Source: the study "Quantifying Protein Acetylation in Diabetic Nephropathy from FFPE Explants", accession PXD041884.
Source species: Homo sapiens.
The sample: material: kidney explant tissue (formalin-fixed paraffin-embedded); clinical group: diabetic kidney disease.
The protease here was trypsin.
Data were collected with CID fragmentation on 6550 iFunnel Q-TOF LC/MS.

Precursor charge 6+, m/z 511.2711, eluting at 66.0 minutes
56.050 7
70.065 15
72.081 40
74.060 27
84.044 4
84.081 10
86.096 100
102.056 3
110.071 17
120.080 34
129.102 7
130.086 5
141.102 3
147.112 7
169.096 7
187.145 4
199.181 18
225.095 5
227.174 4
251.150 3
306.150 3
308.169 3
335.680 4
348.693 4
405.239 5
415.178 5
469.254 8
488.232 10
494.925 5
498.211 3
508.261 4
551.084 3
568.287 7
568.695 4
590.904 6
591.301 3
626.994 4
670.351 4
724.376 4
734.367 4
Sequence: unknown
Neutral mass: 3061.583 Da